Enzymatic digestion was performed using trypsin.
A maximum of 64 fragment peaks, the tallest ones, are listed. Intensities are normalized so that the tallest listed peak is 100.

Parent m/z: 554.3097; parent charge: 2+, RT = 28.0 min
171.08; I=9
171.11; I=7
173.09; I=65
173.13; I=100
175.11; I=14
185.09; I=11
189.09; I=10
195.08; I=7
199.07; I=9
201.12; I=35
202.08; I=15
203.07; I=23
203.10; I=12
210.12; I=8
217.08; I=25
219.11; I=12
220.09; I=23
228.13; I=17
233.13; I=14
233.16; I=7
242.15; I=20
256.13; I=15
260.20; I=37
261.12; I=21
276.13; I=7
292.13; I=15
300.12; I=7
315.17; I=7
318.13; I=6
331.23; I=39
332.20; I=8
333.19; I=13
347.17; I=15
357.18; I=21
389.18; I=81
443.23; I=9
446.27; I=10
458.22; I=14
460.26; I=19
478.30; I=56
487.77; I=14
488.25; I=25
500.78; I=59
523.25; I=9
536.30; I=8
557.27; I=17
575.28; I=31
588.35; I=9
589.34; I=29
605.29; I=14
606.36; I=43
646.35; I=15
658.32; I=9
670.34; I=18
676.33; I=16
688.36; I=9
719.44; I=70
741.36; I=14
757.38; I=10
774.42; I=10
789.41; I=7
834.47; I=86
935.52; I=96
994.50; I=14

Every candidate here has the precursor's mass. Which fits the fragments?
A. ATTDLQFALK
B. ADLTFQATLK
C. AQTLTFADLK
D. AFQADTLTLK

A

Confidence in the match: probable
Identified fragments: 173.09: b(2) | 256.13: b(3)-H2O | 260.20: y(2) | 300.12: internal-TTD-H2O | 318.13: internal-TTD | 331.23: y(3) | 332.20: internal-FAL | 347.17: internal-QFA | 357.18: internal-DLQ | 458.22: internal-TDLQ | 460.26: internal-LQFA | 478.30: y(4) | 589.34: y(5)-NH3 | 606.36: y(5) | 719.44: y(6) | 834.47: y(7) | 935.52: y(8)